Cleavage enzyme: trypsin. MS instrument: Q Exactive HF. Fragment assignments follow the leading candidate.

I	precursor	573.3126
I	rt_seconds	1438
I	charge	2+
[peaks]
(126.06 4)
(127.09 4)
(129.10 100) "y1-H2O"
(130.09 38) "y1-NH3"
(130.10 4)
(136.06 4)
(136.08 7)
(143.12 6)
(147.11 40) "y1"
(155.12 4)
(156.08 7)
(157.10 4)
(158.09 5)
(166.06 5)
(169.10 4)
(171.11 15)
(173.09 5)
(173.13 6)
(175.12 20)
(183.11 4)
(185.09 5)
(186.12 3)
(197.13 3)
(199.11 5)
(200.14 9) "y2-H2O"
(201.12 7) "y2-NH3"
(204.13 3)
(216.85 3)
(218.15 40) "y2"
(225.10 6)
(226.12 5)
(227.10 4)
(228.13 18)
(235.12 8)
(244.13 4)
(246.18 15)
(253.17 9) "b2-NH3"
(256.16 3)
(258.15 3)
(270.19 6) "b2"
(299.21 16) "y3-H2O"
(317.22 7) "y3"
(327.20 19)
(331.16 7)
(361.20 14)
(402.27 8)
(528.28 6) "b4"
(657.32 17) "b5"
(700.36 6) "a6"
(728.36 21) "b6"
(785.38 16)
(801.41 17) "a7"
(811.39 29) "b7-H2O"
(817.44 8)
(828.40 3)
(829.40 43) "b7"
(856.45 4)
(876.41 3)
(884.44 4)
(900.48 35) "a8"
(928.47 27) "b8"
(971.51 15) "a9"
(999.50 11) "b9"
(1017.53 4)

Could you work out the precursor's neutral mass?
The neutral mass is 1144.611 Da, from (m/z − 1.00728) × 2.

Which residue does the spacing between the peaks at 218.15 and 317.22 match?
Difference 99.07, in line with valine (V) (residue mass 99.07).

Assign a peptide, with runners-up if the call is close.
1) LREEEATVAK (0.99)